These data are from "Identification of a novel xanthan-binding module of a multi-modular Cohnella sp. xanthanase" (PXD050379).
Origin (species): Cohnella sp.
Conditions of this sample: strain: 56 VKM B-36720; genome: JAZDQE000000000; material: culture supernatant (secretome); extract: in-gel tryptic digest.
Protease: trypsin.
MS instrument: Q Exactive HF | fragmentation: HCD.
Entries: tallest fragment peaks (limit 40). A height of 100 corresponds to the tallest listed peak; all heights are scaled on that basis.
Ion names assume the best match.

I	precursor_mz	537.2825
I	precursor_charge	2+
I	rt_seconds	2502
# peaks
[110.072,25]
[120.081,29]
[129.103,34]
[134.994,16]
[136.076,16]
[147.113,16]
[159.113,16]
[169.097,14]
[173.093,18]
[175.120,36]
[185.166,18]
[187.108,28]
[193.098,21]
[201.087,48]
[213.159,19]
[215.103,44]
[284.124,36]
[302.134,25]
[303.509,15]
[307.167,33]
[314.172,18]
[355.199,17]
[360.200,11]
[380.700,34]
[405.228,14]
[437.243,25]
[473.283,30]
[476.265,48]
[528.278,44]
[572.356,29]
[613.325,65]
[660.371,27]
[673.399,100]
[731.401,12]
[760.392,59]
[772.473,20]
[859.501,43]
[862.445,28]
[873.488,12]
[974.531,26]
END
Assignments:
- 613.33: y5
- 760.39: y6
- 476.27: y4
- 201.09: b2
- 528.28: p-H2O²⁺
- 175.12: y1
- 380.70: y6²⁺
- 307.17: y5²⁺
- 120.08: immonium F
- 110.07: immonium H
- 437.24: y7²⁺
- 173.09: a2
- 314.17: b3
- 405.23: y3
- 873.49: y7
Hits:
1. EAIFHAMVR	confident
Calculated mass: 1072.5488 Da; Share of listed intensity explained: 43%; Bonds covered: 6 of 8; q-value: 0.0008; Source protein: Sulfate adenylyltransferase (sat, A0ABT6T9I5); Location: 270-278; Precursor neutral mass: 1072.550 Da